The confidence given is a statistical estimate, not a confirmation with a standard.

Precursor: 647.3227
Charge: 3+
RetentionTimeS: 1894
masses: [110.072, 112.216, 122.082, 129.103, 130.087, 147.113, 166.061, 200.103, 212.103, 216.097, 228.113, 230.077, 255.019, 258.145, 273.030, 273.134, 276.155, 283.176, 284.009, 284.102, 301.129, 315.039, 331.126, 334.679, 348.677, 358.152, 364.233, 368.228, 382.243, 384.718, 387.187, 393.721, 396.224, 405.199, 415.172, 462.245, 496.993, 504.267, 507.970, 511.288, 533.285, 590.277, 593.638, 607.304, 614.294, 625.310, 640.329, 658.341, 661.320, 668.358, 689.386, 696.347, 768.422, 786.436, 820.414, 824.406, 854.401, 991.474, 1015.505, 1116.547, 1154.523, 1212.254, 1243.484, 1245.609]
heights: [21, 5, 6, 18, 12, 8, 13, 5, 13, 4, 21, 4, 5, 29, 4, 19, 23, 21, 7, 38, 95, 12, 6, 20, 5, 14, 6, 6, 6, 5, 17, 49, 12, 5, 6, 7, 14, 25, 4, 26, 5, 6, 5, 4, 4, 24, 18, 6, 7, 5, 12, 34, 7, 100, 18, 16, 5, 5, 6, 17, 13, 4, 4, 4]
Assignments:
| m/z | ion |
|---|---|
| 147.113 | y1+ +K |
| 276.155 | y2+ +E |
| 405.199 | y3+ +E |
| 504.267 | y4+ +V |
| 689.386 | y6+ +GK |
| 786.436 | y7+ +P |
| 393.721 | y7++ |
| 1015.505 | y9+ +ND |
| 1116.547 | y10+ +T |
| 820.414 | y16++ |
| 301.129 | b2+ +YH |
| 358.152 | b3+ +G |
| 415.172 | b4+ +G |
| 625.310 | b6+ +PL |
| 696.347 | b7+ +A |
| 348.677 | b7++ |
| 824.406 | b8+ +Q |
| 1154.523 | b11+ +TND |
| 129.103 | y1-H2O+ |
| 130.087 | y1-NH3+ |
| 258.145 | y2-H2O+ |
| 387.187 | y3-H2O+ |
| 768.422 | y7-H2O+ |
| 384.718 | y7-H2O++ |
| 614.294 | y11-NH3++ |
| 607.304 | b6-H2O+ |
| 273.134 | a2+ |
| 200.103 | int(AQ) |
| 212.103 | int(GGP) |
| 216.097 | int(TN) |
| 230.077 | int(ND) |
| 283.176 | int(PGK) |
| 331.126 | int(TND) |
| 382.243 | int(PGKV) |
| 511.288 | int(PLAQT) |
| 640.329 | int(PGKVEE) |
| 110.072 | immonium H |
ID: YHGGPLAQTNDPGKVEEK
Estimated confidence: 99%
Lower-ranked matches: none
Modified residues: none; Theoretical neutral mass: 1938.9436 Da; Error: +1.4 ppm; Matched intensity: 75%; Cleavages seen: 13 of 17; From protein: Leucine-rich repeat and transmembrane domain-containing protein 1 (LRTM1, Q9HBL6); Organism: Homo sapiens; Residues whose order the peaks leave open: Y1-H2, P5-L6, N10-D11, G13-K14

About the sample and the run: The sample analysed here came from Homo sapiens. Fragment ions were generated by HCD.